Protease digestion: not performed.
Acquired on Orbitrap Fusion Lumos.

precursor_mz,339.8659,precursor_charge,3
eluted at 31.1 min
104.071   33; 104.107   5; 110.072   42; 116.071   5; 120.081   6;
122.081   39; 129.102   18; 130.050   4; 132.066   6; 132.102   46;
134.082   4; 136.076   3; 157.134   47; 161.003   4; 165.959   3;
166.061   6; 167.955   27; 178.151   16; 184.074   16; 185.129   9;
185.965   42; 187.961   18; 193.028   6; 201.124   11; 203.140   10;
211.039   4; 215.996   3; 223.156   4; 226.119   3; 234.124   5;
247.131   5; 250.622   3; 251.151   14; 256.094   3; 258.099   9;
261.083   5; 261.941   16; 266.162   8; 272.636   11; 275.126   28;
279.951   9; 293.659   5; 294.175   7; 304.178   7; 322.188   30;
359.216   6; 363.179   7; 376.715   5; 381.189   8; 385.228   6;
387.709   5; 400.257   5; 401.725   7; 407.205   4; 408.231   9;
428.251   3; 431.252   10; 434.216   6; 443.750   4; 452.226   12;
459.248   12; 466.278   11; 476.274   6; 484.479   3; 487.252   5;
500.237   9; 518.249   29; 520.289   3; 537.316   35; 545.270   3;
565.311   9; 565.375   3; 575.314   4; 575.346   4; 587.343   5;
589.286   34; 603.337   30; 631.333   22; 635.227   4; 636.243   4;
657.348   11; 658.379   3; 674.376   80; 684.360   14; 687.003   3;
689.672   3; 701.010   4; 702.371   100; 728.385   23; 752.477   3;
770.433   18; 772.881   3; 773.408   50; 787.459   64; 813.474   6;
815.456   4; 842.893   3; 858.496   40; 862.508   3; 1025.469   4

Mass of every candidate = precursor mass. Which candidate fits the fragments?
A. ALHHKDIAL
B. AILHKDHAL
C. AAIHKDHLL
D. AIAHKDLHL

Option: A; peptide: ALHHKDIAL.

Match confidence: very strong, 99%
Explained peaks: immonium H (110.072) | y1 (132.102) | a2 (157.134) | b2 (185.129) | y2 (203.140) | b5^2+ (294.175) | b3-H2O (304.178) | b3 (322.188) | int. HKD (381.189) | b7^2+ (408.231) | int. KDIA (428.251) | y4 (431.252) | b8^2+ (443.750) | b4 (459.248) | int. HHKD (518.249) | b5 (587.343) | a6 (674.376) | b6-H2O (684.360) | b6 (702.371) | a7 (787.459) | b7 (815.456)